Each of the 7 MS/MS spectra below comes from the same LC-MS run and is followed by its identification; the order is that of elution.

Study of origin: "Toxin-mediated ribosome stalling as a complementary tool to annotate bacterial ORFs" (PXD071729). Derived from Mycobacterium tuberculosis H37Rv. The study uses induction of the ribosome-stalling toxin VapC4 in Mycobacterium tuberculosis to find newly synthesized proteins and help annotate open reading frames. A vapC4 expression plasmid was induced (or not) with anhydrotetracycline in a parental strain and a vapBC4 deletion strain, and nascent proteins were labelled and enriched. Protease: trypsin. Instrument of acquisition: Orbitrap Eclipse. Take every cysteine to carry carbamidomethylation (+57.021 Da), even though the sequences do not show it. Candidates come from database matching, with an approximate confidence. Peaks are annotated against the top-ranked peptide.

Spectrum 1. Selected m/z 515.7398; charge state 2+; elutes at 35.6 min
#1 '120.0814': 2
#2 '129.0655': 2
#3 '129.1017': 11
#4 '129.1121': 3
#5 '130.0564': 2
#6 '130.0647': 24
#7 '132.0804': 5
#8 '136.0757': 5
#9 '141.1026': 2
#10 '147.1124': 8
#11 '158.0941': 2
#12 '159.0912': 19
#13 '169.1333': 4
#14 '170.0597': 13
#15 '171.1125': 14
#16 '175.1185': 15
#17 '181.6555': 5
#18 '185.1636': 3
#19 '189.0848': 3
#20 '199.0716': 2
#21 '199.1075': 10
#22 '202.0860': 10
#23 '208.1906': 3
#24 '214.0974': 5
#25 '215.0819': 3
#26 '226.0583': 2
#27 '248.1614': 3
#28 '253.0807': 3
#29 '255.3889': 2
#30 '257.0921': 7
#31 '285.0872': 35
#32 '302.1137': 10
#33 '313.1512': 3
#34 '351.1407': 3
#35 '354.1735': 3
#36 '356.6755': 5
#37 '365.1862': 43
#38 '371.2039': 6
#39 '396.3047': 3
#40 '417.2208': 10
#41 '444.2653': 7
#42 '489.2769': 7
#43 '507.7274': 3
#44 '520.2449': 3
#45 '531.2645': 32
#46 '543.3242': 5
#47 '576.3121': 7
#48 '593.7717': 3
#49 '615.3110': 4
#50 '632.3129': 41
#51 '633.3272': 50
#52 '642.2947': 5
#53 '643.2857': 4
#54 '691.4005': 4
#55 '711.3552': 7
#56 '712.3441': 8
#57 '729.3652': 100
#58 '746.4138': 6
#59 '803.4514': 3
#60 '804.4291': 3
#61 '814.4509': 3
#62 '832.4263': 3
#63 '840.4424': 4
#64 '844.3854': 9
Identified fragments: 129.1121 is immonium R, 158.0941 is y1-NH3, 159.0912 is immonium W, 171.1125 is int(PT-CO), 175.1185 is y1, 199.1075 is int(PT), 302.1137 is b2, 313.1512 is int(PTN), 356.6755 is y7-NH3²⁺, 365.1862 is y7²⁺, 417.2208 is y4, 531.2645 is y5, 632.3129 is y6, 711.3552 is y7-H2O, 712.3441 is y7-NH3, 729.3652 is y7, 844.3854 is y8
Proposed sequence: WDPTNGQGR (confident, 99%)

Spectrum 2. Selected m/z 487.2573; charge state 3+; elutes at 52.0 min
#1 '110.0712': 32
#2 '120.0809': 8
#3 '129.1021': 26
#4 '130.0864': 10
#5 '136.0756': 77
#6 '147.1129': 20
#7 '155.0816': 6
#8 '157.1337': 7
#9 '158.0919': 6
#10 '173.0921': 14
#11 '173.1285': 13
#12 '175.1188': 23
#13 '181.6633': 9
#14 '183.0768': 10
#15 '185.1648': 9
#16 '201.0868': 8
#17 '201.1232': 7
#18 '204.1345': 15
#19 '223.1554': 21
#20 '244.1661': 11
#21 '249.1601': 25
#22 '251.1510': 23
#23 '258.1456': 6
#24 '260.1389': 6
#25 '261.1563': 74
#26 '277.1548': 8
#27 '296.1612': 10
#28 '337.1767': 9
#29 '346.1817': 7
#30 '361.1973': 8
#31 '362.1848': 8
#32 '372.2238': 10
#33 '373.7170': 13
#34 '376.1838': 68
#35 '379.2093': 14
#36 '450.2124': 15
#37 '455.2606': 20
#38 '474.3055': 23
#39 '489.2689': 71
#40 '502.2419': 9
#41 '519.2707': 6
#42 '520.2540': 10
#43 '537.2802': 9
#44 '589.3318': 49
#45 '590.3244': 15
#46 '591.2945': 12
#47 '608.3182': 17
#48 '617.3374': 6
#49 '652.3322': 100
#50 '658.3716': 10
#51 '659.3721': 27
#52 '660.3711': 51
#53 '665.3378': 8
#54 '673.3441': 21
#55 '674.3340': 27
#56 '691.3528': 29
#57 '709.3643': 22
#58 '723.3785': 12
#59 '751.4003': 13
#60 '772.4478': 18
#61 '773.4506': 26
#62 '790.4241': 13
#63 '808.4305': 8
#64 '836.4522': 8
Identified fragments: 110.0712 is immonium H, 129.1021 is y1-H2O, 130.0864 is y1-NH3, 136.0756 is immonium Y, 147.1129 is y1, 155.0816 is int(TA-H2O), 173.0921 is int(TA), 173.1285 is int(TV-CO), 201.1232 is int(TV), 204.1345 is y2, 223.1554 is int(IH-CO), 249.1601 is int(YL-CO), 251.1510 is int(IH), 260.1389 is b5-H2O²⁺, 261.1563 is y3, 277.1548 is int(YL), 346.1817 is b7-H2O²⁺, 361.1973 is b3-H2O, 362.1848 is b3-NH3, 376.1838 is y4, 379.2093 is b3, 489.2689 is y5, 519.2707 is b5-H2O, 520.2540 is b5-NH3, 537.2802 is b5, 591.2945 is b6-NH3, 608.3182 is b6, 652.3322 is y6, 691.3528 is b7-H2O, 709.3643 is b7, 751.4003 is y7, 790.4241 is b8-H2O, 808.4305 is b8
Proposed sequence: QIHGTATVYLDGGK (confident, 99%)
Further peaks fit a co-eluting peptide: EALADTVVR/2 at m/z 487.27, with 175.1188 is y1, 201.0868 is b2, 474.3055 is y4, 589.3318 is y5, 660.3711 is y6, 773.4506 is y7

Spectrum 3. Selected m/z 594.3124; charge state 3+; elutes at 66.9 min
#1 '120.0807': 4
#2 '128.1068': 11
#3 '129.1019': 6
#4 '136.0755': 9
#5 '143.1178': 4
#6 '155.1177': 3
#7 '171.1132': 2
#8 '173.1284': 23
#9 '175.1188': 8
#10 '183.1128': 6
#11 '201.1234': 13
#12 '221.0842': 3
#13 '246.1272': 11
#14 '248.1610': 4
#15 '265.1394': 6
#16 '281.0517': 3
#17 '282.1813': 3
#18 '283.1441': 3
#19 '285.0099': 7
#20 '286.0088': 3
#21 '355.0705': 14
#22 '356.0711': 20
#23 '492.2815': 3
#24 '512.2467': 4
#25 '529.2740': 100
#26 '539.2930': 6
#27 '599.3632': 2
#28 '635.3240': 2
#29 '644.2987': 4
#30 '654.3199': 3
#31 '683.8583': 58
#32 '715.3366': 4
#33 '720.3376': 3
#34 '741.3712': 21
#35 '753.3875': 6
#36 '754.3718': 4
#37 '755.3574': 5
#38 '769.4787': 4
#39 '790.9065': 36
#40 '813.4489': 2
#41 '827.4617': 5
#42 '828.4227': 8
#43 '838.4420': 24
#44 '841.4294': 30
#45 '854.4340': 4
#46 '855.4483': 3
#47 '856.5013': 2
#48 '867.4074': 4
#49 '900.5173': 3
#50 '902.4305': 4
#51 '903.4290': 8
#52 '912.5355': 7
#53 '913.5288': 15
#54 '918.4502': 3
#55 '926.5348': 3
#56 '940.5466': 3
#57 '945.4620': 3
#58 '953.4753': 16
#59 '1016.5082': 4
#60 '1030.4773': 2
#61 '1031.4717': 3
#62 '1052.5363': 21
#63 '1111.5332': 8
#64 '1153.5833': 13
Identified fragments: 173.1284 is a2, 175.1188 is y1, 183.1128 is b2-H2O, 201.1234 is b2, 265.1394 is y4²⁺, 282.1813 is b3-H2O, 512.2467 is y4-NH3, 529.2740 is y4, 644.2987 is y5, 683.8583 is y12²⁺, 715.3366 is y6, 741.3712 is y13²⁺, 790.9065 is y14²⁺, 828.4227 is y7, 841.4294 is y15²⁺, 1111.5332 is y10
Proposed sequence: VTVDVRPADLADPQER (confident, 99%)

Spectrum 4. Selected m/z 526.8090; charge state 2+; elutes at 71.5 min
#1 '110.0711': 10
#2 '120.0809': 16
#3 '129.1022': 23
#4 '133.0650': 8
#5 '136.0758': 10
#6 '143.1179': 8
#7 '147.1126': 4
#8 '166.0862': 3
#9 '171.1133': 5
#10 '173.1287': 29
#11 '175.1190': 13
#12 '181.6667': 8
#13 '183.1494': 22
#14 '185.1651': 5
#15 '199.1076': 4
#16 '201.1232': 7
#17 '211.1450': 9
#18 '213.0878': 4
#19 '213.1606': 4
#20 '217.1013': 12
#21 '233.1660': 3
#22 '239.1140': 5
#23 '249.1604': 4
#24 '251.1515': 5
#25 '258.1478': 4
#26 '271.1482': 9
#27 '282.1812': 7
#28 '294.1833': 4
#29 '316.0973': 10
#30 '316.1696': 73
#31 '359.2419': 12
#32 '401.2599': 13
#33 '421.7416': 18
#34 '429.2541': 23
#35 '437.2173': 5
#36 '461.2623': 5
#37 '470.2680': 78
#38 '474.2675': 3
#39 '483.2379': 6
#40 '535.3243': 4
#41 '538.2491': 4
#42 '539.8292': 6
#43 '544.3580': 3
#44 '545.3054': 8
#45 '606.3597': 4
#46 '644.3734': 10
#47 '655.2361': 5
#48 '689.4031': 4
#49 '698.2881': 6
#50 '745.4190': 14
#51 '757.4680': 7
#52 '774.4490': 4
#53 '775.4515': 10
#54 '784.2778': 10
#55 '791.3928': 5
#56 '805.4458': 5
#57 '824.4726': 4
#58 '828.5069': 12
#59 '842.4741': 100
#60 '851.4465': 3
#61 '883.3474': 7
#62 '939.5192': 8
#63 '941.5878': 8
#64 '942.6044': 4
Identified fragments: 143.1179 is int(VA-CO), 171.1133 is int(VA), 173.1287 is int(TV-CO), 175.1190 is y1, 183.1494 is a2, 199.1076 is int(PT), 201.1232 is int(TV), 211.1450 is b2, 359.2419 is y3, 421.7416 is y8²⁺, 461.2623 is y9-H2O²⁺, 470.2680 is y9²⁺, 474.2675 is y4, 545.3054 is y5, 644.3734 is y6, 745.4190 is y7, 824.4726 is y8-H2O, 842.4741 is y8, 939.5192 is y9
Proposed sequence: LPPTVADALR (confident, 99%)

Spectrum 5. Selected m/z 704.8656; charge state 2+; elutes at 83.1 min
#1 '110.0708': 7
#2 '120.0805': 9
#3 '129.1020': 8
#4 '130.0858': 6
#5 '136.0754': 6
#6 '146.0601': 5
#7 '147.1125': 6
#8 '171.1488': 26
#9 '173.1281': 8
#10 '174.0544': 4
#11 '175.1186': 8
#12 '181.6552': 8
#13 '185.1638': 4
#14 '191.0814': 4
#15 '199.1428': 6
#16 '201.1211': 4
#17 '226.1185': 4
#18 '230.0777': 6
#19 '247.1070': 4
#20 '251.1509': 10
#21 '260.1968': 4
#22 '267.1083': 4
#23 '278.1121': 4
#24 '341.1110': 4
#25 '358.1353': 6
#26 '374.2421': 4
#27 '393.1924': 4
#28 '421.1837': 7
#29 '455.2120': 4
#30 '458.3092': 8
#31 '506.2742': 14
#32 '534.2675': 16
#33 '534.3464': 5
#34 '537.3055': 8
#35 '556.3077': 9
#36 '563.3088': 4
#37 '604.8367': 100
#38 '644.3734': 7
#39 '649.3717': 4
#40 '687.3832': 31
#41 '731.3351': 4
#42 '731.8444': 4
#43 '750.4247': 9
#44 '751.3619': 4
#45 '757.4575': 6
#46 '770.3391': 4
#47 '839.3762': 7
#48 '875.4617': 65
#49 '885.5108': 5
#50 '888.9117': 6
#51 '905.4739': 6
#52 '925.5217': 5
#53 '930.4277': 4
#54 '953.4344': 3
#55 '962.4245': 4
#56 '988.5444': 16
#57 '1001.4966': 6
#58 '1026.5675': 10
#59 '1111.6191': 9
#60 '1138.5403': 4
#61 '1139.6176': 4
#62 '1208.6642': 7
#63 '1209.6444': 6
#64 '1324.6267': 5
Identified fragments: 110.0708 is immonium H, 120.0805 is immonium F, 175.1186 is y1, 421.1837 is b4, 455.2120 is int(LPED), 506.2742 is a5, 534.2675 is b5, 534.3464 is y4, 563.3088 is y9²⁺, 649.3717 is y5, 875.4617 is y7, 988.5444 is y8
Proposed sequence: GPEHLPEDLVFR (confident, 99%)
Further peaks fit a co-eluting peptide: TVPPEQIADLAVR/2 at m/z 704.90, with 458.3092 is y4, 644.3734 is y6, 757.4575 is y7, 885.5108 is y8, 1111.6191 is y10, 1208.6642 is y11

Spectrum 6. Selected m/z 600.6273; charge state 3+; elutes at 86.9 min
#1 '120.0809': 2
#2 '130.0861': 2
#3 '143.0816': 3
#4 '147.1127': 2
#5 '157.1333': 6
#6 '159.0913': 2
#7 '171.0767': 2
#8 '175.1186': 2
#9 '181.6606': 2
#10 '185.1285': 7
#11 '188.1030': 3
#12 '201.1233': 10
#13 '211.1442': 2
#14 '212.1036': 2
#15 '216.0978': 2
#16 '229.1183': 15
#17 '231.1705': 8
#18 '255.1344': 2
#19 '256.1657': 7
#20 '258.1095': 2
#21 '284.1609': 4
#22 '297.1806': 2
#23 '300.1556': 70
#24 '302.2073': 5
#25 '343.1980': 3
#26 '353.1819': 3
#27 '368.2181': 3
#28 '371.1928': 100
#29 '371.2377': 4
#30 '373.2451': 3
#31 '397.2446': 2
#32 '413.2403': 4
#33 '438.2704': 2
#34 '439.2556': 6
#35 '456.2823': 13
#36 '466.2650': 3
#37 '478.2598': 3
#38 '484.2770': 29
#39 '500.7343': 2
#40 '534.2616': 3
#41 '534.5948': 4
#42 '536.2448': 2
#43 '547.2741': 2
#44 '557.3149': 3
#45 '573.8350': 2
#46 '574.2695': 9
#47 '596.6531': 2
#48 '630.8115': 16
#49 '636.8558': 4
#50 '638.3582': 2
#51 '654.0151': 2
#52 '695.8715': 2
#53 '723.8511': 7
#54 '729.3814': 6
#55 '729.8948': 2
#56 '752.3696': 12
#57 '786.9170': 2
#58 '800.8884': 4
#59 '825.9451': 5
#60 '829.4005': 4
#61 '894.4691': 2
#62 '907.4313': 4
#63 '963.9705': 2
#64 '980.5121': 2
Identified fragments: 120.0809 is immonium F, 143.0816 is b2, 159.0913 is immonium W, 175.1186 is y1, 500.7343 is y8²⁺, 534.2616 is y13³⁺, 534.5948 is y13³⁺ M+1, 557.3149 is y4, 574.2695 is y9²⁺, 630.8115 is y10²⁺, 723.8511 is y11²⁺, 800.8884 is y13²⁺, 829.4005 is y14²⁺
Proposed sequence: AAGPGWLFCPADRPER (fairly confident, 90%)

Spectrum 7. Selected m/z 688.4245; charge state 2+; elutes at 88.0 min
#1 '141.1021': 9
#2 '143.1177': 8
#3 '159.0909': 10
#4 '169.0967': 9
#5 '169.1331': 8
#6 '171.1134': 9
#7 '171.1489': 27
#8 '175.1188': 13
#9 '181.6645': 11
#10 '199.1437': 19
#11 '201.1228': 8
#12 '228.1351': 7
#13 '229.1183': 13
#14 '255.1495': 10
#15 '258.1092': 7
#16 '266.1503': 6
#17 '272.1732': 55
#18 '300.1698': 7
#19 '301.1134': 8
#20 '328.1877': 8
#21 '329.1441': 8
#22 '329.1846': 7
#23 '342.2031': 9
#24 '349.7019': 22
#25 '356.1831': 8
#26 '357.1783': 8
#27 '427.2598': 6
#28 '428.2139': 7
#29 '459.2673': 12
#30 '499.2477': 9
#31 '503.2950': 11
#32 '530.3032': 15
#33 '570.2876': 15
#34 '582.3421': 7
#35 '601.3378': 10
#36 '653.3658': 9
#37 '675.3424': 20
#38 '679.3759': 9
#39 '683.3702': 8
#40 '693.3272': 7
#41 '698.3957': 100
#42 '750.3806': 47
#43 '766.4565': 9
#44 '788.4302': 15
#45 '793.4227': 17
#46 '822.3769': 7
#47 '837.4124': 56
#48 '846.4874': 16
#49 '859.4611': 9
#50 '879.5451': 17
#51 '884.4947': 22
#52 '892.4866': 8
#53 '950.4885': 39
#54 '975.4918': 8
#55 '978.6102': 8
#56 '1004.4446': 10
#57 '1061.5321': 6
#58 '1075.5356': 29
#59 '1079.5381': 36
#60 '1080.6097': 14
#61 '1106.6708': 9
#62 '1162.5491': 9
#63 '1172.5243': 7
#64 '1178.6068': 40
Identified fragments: 582.3421 is y5, 653.3658 is y6, 766.4565 is y7, 879.5451 is y8, 978.6102 is y9, 1106.6708 is y11
Proposed sequence: VGLGAVLIAHGLQK (fairly confident, 90%)
Further peaks fit a co-eluting peptide: WLTDALGDAAVSR/2 at m/z 687.86, with 175.1188 is y1, 300.1698 is b2, 503.2950 is y5, 675.3424 is y7, 788.4302 is y8, 859.4611 is y9, 1075.5356 is y11